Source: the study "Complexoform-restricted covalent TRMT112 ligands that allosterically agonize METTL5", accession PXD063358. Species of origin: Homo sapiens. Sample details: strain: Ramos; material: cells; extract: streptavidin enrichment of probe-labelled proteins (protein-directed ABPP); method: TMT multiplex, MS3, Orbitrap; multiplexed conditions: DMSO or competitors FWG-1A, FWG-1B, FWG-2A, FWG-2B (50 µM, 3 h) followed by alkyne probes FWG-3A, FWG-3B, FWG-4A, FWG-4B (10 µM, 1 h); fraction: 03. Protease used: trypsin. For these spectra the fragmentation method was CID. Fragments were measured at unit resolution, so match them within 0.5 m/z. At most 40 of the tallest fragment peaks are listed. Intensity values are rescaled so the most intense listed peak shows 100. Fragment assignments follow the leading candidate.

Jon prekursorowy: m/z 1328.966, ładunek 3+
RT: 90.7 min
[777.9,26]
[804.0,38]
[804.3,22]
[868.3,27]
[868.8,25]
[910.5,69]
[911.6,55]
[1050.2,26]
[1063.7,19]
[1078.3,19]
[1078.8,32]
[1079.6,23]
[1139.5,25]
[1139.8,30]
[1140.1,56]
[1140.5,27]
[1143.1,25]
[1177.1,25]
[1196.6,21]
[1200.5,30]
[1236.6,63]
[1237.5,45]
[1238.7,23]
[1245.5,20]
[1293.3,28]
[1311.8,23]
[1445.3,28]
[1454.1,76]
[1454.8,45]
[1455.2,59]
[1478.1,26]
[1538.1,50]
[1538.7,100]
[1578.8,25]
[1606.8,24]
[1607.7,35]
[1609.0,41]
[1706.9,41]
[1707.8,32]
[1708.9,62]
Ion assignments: 1140.5 y8 | 1607.7 y13 | 804.3 y13²⁺ | 868.8 y14²⁺ | 1140.1 y20²⁺ | 1454.1 y26²⁺ | 1538.7 y28²⁺ | 910.5 b5 | 1078.3 b7 | 1706.9 b13 | 1445.3 y26-H2O²⁺ | 1578.8 y29-H2O²⁺ | 1707.8 b13 M+1
Best match: (+304.21)-DYLDVPAPEATTEPDSATAEPDSAPATSEGQ(+0.98)DK(+304.21)
Est. probability: 0.35
Other contenders: something else, probability 0.65
Observed mass: 3983.876 Da